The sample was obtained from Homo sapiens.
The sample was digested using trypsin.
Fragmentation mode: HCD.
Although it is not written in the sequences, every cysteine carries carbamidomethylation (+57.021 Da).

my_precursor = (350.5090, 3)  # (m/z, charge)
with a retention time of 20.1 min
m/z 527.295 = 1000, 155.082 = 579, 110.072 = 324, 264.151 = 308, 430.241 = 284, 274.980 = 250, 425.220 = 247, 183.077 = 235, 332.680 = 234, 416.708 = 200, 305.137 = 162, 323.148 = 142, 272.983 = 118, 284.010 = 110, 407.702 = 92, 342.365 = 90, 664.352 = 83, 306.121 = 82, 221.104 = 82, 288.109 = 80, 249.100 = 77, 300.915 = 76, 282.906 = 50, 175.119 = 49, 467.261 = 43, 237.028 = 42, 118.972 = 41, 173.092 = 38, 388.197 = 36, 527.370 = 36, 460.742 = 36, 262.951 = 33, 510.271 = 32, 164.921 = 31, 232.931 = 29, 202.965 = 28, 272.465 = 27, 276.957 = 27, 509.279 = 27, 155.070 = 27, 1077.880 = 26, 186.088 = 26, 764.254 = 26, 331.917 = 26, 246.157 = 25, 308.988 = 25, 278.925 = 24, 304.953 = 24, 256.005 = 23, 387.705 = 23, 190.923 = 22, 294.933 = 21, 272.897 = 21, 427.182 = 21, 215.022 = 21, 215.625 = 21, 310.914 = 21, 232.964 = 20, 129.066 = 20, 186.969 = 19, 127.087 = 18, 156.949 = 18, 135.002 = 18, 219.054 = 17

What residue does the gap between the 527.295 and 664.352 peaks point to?
Here the gap is 137.057, a match for histidine (H) with its residue mass of 137.059.

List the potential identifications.
* EAGQHPPSAR - very strong, 99%

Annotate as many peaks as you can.
175.119 [y1], 246.157 [y2], 430.241 [y4], 215.625 [y4^2], 527.295 [y5], 264.151 [y5^2], 664.352 [y6], 332.680 [y6^2], 425.220 [y8^2], 460.742 [y9^2], 509.279 [y5-18], 510.271 [y5-17], 387.705 [y7-18^2], 388.197 [y7-17^2], 416.708 [y8-17^2], 183.077 [b2-18], 173.092 [a2], 129.066 [int(AG)], 186.088 [int(GQ)], 323.148 [int(GQH)], 110.072 [H immonium]

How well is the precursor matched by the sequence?
The m/z should be 350.5089 in theory, so the error is +0.2 ppm.

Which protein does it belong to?
Protein FAM167A (FAM167A, Q96KS9), residues 87 to 96.

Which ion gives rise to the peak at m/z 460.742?
The m/z 460.742 peak is y9^2, meaning the last 9 residues (AGQHPPSAR), charge 2+.